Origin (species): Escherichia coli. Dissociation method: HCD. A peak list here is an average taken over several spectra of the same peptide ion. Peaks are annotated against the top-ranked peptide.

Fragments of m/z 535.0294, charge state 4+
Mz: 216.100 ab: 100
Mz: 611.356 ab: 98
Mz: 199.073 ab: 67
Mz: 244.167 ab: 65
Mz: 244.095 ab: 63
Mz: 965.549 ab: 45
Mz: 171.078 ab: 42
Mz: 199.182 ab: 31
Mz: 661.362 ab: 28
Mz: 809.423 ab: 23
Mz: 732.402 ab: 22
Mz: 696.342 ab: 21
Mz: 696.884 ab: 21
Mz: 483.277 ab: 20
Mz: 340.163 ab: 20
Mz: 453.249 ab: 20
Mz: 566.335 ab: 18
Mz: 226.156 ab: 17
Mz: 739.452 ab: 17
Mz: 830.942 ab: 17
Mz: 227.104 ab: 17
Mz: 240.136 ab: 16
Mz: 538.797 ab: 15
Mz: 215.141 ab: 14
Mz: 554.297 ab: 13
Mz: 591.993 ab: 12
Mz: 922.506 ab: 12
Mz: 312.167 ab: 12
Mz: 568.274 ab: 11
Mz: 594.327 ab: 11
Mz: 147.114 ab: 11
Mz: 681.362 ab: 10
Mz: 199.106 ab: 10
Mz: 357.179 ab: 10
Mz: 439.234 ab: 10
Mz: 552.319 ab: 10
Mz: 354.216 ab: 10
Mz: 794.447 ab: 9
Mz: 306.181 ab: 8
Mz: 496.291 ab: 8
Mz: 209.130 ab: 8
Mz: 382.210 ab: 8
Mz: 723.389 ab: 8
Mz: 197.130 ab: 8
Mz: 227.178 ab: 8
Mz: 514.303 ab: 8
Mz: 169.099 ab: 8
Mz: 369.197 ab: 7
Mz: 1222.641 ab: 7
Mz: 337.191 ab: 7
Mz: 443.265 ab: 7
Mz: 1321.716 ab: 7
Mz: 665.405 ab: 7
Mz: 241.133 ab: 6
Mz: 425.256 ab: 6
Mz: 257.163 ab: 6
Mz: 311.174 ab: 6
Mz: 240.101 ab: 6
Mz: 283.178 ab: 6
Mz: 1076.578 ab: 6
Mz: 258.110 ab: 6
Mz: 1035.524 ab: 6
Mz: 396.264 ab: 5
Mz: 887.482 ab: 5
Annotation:
- 147.114: y1+ +K
- 244.167: y2+ +P
- 443.265: y4+ +AQ
- 514.303: y5+ +A
- 611.356: y6+ +P
- 306.181: y6++
- 739.452: y7+ +K
- 965.549: y9+ +PE
- 483.277: y9++
- 1222.641: y11+ +EQ
- 1321.716: y12+ +V
- 661.362: y12++
- 696.884: y13++ +A
- 732.402: y14++ +A
- 226.156: y2-H2O+
- 354.216: y3-H2O+
- 425.256: y4-H2O+
- 594.327: y6-NH3+
- 1076.578: y10-NH3+
- 538.797: y10-NH3++
- 723.389: y14-H2O++
- 681.362: b8-CH4SO+
- 240.136: int(PAA)
- 357.179: int(VEQ)
Best match: GEILGGM[Oxidation]AAVEQPEKPAAQPK - 99%
Matched intensity: 41%
Protein: Small ribosomal subunit protein uS3 (rpsC, P0A7V3)
Position in protein: 205-225
Residues whose order the peaks leave open: G1-M7, E11-Q12, P13-E14, A18-Q19